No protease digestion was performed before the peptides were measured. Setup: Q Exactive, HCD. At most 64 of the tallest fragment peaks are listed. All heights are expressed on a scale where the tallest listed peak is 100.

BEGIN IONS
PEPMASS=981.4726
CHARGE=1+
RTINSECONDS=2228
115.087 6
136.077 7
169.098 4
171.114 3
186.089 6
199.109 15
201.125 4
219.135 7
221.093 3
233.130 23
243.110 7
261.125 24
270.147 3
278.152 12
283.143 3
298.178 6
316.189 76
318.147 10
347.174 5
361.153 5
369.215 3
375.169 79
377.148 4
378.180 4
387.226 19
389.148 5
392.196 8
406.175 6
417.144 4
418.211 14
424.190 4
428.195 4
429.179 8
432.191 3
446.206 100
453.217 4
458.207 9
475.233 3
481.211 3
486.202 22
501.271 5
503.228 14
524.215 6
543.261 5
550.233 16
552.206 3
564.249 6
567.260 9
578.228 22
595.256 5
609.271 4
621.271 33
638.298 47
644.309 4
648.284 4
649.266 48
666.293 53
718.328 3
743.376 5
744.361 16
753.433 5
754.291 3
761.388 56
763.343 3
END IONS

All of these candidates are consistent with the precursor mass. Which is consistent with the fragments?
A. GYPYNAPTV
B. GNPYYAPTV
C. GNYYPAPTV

A, i.e. GYPYNAPTV. For the b and y ions, the match counts are 11 for A, 7 for B and 6 for C.

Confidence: 99%
Annotation: [(136.077, "imm Y"), (201.125, "y2-H2O"), (219.135, "y2"), (221.093, "b2"), (270.147, "int. APT"), (283.143, "int. NAP"), (298.178, "y3-H2O"), (316.189, "y3"), (318.147, "b3"), (369.215, "y4-H2O"), (375.169, "int. PYN"), (387.226, "y4"), (424.190, "int. YPY"), (446.206, "int. PYNA"), (453.217, "a4"), (481.211, "b4"), (501.271, "y5"), (543.261, "int. PYNAP"), (567.260, "a5"), (578.228, "b5-NH3"), (595.256, "b5"), (638.298, "a6"), (644.309, "int. PYNAPT"), (648.284, "b6-H2O"), (649.266, "b6-NH3"), (666.293, "b6"), (743.376, "y7-H2O"), (744.361, "y7-NH3"), (761.388, "y7"), (763.343, "b7")]